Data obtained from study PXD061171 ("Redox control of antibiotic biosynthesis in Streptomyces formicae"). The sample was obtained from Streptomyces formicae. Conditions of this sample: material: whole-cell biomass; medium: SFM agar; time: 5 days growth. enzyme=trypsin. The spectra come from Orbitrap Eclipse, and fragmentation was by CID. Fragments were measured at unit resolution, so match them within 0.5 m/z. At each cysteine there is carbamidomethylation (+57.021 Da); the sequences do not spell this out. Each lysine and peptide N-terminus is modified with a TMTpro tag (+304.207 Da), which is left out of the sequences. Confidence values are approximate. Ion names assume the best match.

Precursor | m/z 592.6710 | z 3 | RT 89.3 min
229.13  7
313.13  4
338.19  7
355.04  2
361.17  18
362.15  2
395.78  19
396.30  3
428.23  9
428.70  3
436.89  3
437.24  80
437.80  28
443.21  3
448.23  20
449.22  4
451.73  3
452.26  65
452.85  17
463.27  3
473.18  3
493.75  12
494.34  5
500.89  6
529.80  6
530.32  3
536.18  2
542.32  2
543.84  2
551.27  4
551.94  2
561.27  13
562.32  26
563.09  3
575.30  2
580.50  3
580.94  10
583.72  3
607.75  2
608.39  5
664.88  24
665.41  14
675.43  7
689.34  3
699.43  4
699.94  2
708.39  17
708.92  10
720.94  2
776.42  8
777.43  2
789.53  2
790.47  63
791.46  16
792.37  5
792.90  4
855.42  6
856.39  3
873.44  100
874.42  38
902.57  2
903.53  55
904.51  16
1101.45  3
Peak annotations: 361.17 y2+, 362.15 y2+ M+1, 395.78 b5++, 428.23 y7-H2O++, 437.24 y7++, 443.21 b6-H2O++, 448.23 y3+, 449.22 y3+ M+1, 452.26 b6++, 463.27 b2+, 493.75 y8++, 500.89 b7++, 551.27 y9++, 561.27 y4+, 562.32 b3+, 664.88 b10++, 675.43 b4+, 689.34 y5+, 699.43 b11-H2O++, 708.39 b11++, 776.42 y6+, 777.43 y6+ M+1, 790.47 b5+, 791.46 b5+ M+1, 855.42 y7-H2O+, 873.44 y7+, 874.42 y7+ M+1, 903.53 b6+, 904.51 b6+ M+1, 1101.45 y9+
Suggested sequence: SAVLDLPSQLSWR, 0.99
PTMs: only the fixed ones | Molecular formula: C74[13C]7H131N19[15N]2O23 | Precursor error: +0.5 ppm | Intensity explained: 79% | Bond coverage: 10 of 12 | Protein match: Uncharacterized protein (KY5_0160c, A0A291Q100) | Position in protein: 595-607 | Organism: Streptomyces formicae | Residues whose order the peaks leave open: S1-A2, W12-R13